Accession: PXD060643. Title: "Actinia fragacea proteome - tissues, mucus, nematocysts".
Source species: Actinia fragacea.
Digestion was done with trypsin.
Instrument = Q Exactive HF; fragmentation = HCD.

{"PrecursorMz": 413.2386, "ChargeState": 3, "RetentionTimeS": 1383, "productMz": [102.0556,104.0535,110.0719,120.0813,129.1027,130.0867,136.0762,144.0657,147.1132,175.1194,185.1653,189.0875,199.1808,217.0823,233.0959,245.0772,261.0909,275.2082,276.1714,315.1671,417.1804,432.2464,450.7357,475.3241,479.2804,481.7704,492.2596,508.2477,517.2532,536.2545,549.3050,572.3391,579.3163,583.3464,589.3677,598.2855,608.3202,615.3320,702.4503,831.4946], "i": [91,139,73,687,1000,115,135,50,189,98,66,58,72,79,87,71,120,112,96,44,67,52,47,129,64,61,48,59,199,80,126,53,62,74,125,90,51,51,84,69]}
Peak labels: {"y1": 147.1132, "y2": 275.2082, "y4": 475.3241, "y5": 589.3677, "y6": 702.4503, "y7": 831.4946, "y8^2": 481.7704, "b2": 276.1714, "b4": 536.2545, "y1-18": 129.1027, "y1-17": 130.0867, "y5-17": 572.3391, "int INS": 315.1671, "imm. E": 102.0556, "imm. M": 104.0535, "imm. F": 120.0813}
Rank 1: FKMEINSLKK
Confidence: 0.99
Precursor mass error: +3.2 ppm | Protein: Major antigen-like (LOC116302485, A0A6P8ILG1) | Measured neutral mass: 1236.694 Da | Order not fixed by the main ion series: F1-K2, S7-L8